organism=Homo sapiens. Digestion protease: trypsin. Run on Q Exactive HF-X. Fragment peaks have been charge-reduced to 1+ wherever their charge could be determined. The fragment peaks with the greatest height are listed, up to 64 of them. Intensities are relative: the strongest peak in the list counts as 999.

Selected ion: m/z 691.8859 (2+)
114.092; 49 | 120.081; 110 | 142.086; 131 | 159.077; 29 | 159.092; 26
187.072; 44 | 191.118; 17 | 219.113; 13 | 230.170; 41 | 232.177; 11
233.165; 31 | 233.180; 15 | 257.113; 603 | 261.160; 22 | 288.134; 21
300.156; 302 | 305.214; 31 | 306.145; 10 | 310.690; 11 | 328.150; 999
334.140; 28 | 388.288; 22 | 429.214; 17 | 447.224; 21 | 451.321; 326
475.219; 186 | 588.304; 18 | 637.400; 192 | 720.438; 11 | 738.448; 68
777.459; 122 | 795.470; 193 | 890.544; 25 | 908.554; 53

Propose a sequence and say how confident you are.
[Acetyl]-VDAFLGTWK[TMTpro]
Chance of being right: 0.99

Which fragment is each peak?
| m/z | ion |
|---|---|
| 451.321 | y1 |
| 637.400 | y2 |
| 738.448 | y3 |
| 795.470 | y4 |
| 908.554 | y5 |
| 142.086 | b1 |
| 257.113 | b2 |
| 328.150 | b3 |
| 475.219 | b4 |
| 588.304 | b5 |
| 720.438 | y3-H2O |
| 777.459 | y4-H2O |
| 890.544 | y5-H2O |
| 114.092 | a1 |
| 300.156 | a3 |
| 447.224 | a4 |
| 159.077 | int. GT |
| 187.072 | int. DA |
| 191.118 | int. AF-CO |
| 219.113 | int. AF |
| 233.165 | int. FL-CO |
| 261.160 | int. FL |
| 288.134 | int. TW |
| 334.140 | int. DAF |
| 120.081 | imm F |
| 159.092 | imm W |
| 305.214 | whole tag |

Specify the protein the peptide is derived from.
Fatty acid-binding protein, heart (FABP3, P05413), residues 2 to 10.

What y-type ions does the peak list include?
y1, y2, y3, y4 and y5.